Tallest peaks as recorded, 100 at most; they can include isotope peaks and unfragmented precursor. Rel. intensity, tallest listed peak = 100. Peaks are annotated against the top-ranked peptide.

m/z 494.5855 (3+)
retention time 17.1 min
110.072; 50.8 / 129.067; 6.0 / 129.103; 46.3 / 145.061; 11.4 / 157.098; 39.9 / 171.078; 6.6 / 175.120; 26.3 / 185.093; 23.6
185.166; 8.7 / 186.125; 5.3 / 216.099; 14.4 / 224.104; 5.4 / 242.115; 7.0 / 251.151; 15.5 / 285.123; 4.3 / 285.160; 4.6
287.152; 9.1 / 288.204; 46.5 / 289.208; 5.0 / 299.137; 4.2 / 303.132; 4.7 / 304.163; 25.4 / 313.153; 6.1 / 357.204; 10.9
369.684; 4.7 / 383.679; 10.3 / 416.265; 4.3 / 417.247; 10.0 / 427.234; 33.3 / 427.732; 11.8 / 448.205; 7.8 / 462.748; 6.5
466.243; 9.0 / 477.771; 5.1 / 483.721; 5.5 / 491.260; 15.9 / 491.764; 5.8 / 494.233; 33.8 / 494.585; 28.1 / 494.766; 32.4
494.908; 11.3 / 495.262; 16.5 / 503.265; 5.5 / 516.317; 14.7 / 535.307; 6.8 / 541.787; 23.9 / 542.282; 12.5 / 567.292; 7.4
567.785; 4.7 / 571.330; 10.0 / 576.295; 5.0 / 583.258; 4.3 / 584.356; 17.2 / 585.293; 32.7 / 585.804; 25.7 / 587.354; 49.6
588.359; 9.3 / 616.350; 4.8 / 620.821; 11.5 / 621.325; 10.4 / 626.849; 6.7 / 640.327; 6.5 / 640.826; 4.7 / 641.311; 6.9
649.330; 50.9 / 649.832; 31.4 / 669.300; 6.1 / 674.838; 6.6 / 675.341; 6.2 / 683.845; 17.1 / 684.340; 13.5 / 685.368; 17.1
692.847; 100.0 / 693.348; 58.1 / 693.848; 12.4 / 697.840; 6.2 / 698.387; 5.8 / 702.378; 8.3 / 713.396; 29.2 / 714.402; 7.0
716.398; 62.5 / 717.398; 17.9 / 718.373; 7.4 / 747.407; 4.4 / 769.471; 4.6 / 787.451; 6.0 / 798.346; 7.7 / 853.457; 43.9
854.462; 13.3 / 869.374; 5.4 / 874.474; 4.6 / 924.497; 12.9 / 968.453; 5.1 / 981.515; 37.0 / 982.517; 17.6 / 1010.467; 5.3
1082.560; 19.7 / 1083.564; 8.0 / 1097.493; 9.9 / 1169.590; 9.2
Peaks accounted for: y1 (175.120), y2 (288.204), y3 (417.247), y4 (516.317), y5 (587.354), y6 (716.398), y7 (853.457), y7 2+ (427.234), y8 (924.497), y8 2+ (462.748), y9 (981.515), y9 2+ (491.260), y10 (1082.560), y10 2+ (541.787), y11 (1169.590), y11 2+ (585.293), y12 2+ (620.821), y13 2+ (649.330), y14 2+ (692.847), b2 (185.093), b3 (242.115), b4 (313.153), b9 2+ (383.679), b10 2+ (448.205), b11 2+ (483.721), y6-H2O (698.387), y11-H2O 2+ (576.295), y13-H2O 2+ (640.327), y14-H2O 2+ (683.845), b3-H2O (224.104), a2 (157.098), parent 3+ (494.585), int. GA (129.067), int. SG (145.061), int. SGA (216.099), int. SGAS (303.132), imm. H (110.072), y2 iso1 (289.208), y7 2+ iso1 (427.732), y9 2+ iso1 (491.764), y5 iso1 (588.359), y12 2+ iso1 (621.325), y13-H2O 2+ iso1 (640.826), y13 2+ iso1 (649.832), y14 2+ iso1 (693.348), y14 2+ iso2 (693.848), y6 iso1 (717.398), y7 iso1 (854.462), y9 iso1 (982.517), y10 iso1 (1083.564)
Peptide candidates: {"PSGASTGAHEAVELR": "confident"}
Modifications: none; Theoretical neutral mass: 1480.7270 Da; Precursor error: +5.2 ppm; Share of listed intensity explained: 67%; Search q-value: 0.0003; Neutral mass: 1480.735 Da; Specificity: one end was not made by the enzyme

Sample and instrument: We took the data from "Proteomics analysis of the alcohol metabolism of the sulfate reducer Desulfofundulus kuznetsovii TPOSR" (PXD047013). The material is from Desulfofundulus sp. TPOSR. Digestion of the proteins employed trypsin. MS/MS on Orbitrap Exploris 480, fragmentation by HCD.